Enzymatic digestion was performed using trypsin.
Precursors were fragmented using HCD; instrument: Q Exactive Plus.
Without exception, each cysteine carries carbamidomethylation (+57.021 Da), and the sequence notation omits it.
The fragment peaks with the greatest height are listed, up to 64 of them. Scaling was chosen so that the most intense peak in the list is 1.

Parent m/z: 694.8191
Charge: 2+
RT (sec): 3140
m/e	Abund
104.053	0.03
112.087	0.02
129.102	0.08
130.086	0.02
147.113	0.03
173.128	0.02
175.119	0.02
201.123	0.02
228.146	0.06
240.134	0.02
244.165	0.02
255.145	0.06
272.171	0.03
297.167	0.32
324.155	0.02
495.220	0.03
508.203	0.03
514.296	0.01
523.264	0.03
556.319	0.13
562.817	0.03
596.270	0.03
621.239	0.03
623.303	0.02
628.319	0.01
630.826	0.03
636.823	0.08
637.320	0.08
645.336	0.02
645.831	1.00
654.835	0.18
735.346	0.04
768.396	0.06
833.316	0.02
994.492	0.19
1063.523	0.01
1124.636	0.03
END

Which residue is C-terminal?
Arginine, symbol R.

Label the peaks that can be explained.
175.119 = y1+ | 272.171 = y2+ | 556.319 = y6+ | 768.396 = y8+ | 994.492 = y10+ | 228.146 = b2+ | 621.239 = b5+ | 833.316 = b7+ | 255.145 = y2-NH3+ | 1063.523 = y11-H3PO4+ | 297.167 = b3-H3PO4+ | 523.264 = b5-H3PO4+ | 735.346 = b7-H3PO4+ | 645.831 = p-H3PO4++ | 240.134 = int. AAP | 324.155 = int. PEP | 112.087 = Imm-R-NH3

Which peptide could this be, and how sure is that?
RAS[Phospho]PEPDAAAAPR - 99%